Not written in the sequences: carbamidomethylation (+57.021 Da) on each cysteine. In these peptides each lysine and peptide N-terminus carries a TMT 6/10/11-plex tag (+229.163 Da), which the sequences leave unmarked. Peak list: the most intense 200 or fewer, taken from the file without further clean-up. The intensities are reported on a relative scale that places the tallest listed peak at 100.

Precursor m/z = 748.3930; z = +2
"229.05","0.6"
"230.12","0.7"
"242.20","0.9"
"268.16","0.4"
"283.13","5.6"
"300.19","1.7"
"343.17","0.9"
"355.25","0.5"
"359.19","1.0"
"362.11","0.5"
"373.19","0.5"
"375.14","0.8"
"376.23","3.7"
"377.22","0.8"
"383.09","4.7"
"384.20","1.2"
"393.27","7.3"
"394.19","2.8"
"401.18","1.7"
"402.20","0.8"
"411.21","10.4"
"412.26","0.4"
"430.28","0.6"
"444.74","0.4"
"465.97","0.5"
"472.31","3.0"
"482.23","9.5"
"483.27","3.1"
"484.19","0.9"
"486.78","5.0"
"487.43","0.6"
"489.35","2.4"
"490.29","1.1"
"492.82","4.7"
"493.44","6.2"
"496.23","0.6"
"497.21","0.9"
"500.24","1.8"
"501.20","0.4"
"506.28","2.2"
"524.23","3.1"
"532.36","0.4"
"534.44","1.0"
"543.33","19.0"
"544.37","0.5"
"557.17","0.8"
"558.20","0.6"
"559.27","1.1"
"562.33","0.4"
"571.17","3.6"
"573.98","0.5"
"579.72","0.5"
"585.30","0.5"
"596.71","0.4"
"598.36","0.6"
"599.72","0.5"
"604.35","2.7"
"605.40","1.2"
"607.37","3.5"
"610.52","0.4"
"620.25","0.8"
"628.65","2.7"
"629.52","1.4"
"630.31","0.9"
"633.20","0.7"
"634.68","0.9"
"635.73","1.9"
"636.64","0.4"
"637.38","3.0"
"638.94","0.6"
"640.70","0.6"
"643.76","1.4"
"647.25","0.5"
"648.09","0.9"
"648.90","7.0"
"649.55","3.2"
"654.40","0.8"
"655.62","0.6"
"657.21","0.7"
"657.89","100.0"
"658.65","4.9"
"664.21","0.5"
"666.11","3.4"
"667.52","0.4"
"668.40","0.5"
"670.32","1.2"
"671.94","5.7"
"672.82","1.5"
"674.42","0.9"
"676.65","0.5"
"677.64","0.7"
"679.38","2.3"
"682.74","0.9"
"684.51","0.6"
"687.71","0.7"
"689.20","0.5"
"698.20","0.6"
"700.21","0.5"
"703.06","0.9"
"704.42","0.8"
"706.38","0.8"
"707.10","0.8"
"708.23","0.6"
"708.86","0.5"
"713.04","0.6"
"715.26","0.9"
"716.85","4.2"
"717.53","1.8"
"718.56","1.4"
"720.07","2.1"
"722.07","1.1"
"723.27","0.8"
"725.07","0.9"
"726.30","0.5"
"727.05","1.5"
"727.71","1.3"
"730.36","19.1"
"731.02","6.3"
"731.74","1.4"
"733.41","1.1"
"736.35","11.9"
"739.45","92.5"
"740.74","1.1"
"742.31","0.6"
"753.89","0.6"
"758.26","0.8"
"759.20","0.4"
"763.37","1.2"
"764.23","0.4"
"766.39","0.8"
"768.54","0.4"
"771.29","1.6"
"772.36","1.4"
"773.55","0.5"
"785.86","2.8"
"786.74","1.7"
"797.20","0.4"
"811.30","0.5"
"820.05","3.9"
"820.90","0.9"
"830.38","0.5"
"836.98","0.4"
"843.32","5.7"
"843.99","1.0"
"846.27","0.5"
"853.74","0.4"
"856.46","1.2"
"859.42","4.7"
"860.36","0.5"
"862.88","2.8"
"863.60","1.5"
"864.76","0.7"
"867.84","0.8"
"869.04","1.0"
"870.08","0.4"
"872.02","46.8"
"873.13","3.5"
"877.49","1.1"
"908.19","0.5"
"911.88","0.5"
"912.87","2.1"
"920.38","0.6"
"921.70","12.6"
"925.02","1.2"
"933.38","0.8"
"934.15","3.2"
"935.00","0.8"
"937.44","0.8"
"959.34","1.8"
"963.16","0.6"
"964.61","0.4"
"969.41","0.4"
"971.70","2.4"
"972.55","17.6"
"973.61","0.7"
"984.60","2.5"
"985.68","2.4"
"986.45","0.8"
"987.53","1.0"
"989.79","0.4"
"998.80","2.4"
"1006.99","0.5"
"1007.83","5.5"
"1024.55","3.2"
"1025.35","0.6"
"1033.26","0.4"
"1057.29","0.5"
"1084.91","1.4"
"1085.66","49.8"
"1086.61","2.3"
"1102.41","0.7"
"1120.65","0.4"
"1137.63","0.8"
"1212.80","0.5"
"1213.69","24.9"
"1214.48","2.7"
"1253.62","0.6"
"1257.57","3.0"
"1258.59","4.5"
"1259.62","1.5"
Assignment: EISGNELIQTY
How sure: 0.99
Mods: only the fixed ones; Monoisotopic mass: 1494.7769 Da; Error: -3.6 ppm; Bonds covered: 6 of 10; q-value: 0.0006; Protein match: Fatty acid-binding protein, intestinal (Fabp2, P02693); Peptide ends: one end was not made by the enzyme; Residues whose order the peaks leave open: E1-I2, S3-N5, T10-Y11
Interpreted peaks: 739.45 [prec-18^2] | 1085.66 [b8] | 1213.69 [b9] | 730.36 [b5] | 972.55 [b7] | 411.21 [y3] | 393.27 [y3-18] | 283.13 [y2] | 859.42 [b6] | 1024.55 [y9] | 524.23 [y4] | 637.38 [y5] | 472.31 [b2] | 1086.61 [b8+i] | 506.28 [y4-18] | 973.61 [b7+i] | 1025.35 [y9+i] | 860.36 [b6+i] | 412.26 [y3+i]

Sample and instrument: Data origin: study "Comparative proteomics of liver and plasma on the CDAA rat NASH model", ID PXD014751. The biological material was derived from Rattus norvegicus. Sample conditions: strain: Han Wistar (RjHan:WI); time: 12 weeks on diet; diet: CDAA and CSAA animals mixed in one TMT plex. Digestion: trypsin. How were the spectra acquired? On Orbitrap Fusion Lumos, using CID. Fragments were measured at unit resolution, so match them within 0.5 m/z.